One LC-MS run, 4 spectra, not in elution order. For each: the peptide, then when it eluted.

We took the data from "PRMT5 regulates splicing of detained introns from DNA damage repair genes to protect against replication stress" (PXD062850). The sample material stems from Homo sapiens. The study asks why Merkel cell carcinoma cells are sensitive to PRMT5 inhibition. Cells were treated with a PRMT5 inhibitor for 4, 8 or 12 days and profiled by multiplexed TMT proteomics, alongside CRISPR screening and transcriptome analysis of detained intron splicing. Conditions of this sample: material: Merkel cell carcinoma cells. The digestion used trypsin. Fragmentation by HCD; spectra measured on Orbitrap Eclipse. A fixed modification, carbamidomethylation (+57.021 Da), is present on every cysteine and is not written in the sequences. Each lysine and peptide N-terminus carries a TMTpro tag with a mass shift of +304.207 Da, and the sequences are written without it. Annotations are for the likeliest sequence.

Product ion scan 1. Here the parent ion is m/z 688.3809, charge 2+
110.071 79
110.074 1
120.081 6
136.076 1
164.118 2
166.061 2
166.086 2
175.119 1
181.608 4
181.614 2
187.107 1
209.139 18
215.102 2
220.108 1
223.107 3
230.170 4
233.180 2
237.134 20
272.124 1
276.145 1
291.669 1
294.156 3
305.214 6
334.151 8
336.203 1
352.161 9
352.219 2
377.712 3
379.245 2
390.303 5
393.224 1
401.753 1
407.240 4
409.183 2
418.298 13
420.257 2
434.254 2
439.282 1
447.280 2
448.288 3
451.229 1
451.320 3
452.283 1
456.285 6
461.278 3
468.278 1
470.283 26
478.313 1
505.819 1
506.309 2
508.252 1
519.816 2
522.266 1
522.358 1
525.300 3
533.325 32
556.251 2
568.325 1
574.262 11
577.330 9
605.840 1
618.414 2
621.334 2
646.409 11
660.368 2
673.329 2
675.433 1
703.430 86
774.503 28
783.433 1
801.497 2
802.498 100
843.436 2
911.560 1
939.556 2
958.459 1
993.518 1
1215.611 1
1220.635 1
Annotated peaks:
| m/z | ion |
|---|---|
| 166.086 | y1 |
| 223.107 | y2 |
| 574.262 | y5 |
| 673.329 | y6 |
| 843.436 | y8 |
| 958.459 | y9 |
| 418.298 | b1 |
| 533.325 | b2 |
| 646.409 | b3 |
| 703.430 | b4 |
| 802.498 | b5 |
| 939.556 | b6 |
| 470.283 | b6^2+ |
| 519.816 | b7^2+ |
| 577.330 | b8^2+ |
| 605.840 | b9^2+ |
| 556.251 | y5-H2O |
| 461.278 | b6-H2O^2+ |
| 568.325 | b8-H2O^2+ |
| 390.303 | a1 |
| 618.414 | a3 |
| 675.433 | a4 |
| 774.503 | a5 |
| 911.560 | a6 |
| 187.107 | internal-VD-CO |
| 209.139 | internal-VH-CO |
| 215.102 | internal-VD |
| 237.134 | internal-VH |
| 272.124 | internal-VDG |
| 294.156 | internal-GVH |
| 336.203 | internal-VHV |
| 352.161 | internal-HVD |
| 393.224 | internal-GVHV |
| 407.240 | internal-LGVH |
| 409.183 | internal-HVDG |
| 451.229 | internal-VHVD |
| 110.071 | H immonium |
| 120.081 | F immonium |
| 305.214 | whole tag |
Possible identities:
- IDLGVHVDGF [99%]
Eluted at 56.7 min

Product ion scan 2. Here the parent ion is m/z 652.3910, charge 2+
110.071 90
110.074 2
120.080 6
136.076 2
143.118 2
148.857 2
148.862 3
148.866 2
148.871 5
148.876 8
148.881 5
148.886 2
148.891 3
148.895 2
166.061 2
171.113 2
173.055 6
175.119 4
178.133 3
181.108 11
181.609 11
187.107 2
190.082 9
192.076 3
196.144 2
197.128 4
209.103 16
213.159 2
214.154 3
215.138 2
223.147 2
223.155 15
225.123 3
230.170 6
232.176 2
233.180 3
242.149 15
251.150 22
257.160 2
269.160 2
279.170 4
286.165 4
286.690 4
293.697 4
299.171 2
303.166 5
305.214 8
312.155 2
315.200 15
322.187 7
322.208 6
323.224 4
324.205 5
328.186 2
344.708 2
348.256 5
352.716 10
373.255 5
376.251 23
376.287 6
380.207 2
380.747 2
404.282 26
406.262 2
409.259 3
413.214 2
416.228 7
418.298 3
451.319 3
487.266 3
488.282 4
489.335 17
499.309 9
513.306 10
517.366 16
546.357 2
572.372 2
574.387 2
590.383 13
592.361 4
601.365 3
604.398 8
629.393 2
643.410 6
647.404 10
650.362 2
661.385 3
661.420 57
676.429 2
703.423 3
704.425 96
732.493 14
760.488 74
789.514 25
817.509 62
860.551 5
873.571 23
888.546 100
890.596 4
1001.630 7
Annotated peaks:
| m/z | ion |
|---|---|
| 279.170 | y2 |
| 416.228 | y3 |
| 487.266 | y4 |
| 376.251 | b1 |
| 489.335 | b2 |
| 590.383 | b3 |
| 647.404 | b4 |
| 704.425 | b5 |
| 817.509 | b6 |
| 888.546 | b7 |
| 513.306 | b8^2+ |
| 572.372 | b3-H2O |
| 629.393 | b4-H2O |
| 348.256 | a1 |
| 676.429 | a5 |
| 789.514 | a6 |
| 860.551 | a7 |
| 143.118 | internal-GI-CO |
| 171.113 | internal-GI |
| 181.108 | internal-AH-CO |
| 197.128 | internal-LT-H2O |
| 209.103 | internal-AH |
| 215.138 | internal-LT |
| 223.155 | internal-HL-CO |
| 242.149 | internal-GIA |
| 251.150 | internal-HL |
| 299.171 | internal-GGIA |
| 322.187 | internal-IAH |
| 110.071 | H immonium |
| 120.080 | F immonium |
| 305.214 | whole tag |
Possible identities:
- ALTGGIAHLF [99%]
Eluted at 59.7 min

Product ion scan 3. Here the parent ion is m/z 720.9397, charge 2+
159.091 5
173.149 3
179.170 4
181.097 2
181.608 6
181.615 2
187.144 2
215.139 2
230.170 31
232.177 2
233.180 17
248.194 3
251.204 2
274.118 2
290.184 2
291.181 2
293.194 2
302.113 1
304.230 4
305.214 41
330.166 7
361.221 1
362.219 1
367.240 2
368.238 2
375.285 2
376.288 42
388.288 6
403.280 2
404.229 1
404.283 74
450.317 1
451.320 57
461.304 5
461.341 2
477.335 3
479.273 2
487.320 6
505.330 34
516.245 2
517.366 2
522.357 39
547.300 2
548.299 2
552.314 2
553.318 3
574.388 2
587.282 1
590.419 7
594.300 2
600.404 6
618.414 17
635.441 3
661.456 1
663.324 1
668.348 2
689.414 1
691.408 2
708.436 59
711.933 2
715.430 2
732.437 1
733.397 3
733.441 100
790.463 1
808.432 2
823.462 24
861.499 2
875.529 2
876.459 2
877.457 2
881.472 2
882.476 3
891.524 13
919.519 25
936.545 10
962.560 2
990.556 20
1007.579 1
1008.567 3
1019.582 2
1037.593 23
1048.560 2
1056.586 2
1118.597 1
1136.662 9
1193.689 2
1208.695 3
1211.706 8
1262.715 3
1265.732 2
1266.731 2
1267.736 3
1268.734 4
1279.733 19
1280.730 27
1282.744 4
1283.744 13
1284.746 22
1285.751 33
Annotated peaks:
| m/z | ion |
|---|---|
| 451.320 | y1 |
| 522.357 | y2 |
| 708.436 | y3 |
| 823.462 | y4 |
| 936.545 | y5 |
| 1037.593 | y6 |
| 404.283 | b1 |
| 505.330 | b2 |
| 618.414 | b3 |
| 733.441 | b4 |
| 919.519 | b5 |
| 990.556 | b6 |
| 691.408 | y3-NH3 |
| 1019.582 | y6-H2O |
| 487.320 | b2-H2O |
| 600.404 | b3-H2O |
| 715.430 | b4-H2O |
| 376.288 | a1 |
| 477.335 | a2 |
| 590.419 | a3 |
| 891.524 | a5 |
| 962.560 | a6 |
| 711.933 | precursor-H2O^2+ |
| 187.144 | internal-TL-CO |
| 215.139 | internal-TL |
| 274.118 | internal-DW-CO |
| 302.113 | internal-DW |
| 330.166 | internal-TLD |
| 516.245 | internal-TLDW |
| 159.091 | W immonium |
| 305.214 | whole tag |
Possible identities:
- VTLDWAK [99%]
Eluted at 44.4 min

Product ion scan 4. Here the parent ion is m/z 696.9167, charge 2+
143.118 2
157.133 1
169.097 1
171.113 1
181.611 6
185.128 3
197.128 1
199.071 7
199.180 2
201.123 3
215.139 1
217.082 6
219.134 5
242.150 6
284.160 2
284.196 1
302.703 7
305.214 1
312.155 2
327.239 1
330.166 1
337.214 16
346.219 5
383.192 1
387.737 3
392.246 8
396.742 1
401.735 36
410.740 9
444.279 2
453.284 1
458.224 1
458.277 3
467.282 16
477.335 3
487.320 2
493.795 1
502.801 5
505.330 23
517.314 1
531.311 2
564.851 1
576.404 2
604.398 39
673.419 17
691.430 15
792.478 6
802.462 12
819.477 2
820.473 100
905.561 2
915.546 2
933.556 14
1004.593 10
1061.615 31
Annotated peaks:
| m/z | ion |
|---|---|
| 219.134 | y2 |
| 392.246 | b1 |
| 505.330 | b2 |
| 604.398 | b3 |
| 691.430 | b4 |
| 820.473 | b5 |
| 933.556 | b6 |
| 1004.593 | b7 |
| 1061.615 | b8 |
| 201.123 | y2-H2O |
| 487.320 | b2-H2O |
| 673.419 | b4-H2O |
| 802.462 | b5-H2O |
| 915.546 | b6-H2O |
| 477.335 | a2 |
| 576.404 | a3 |
| 792.478 | a5 |
| 905.561 | a6 |
| 143.118 | internal-GL-CO |
| 157.133 | internal-LA-CO |
| 171.113 | internal-GL |
| 185.128 | internal-LA |
| 199.071 | internal-SE-H2O |
| 217.082 | internal-SE |
| 242.150 | internal-LAG |
| 284.196 | internal-GLL |
| 312.155 | internal-SEL-H2O |
| 330.166 | internal-SEL |
| 305.214 | whole tag |
Possible identities:
- SIVSELAGLLS [99%]
Eluted at 85.7 min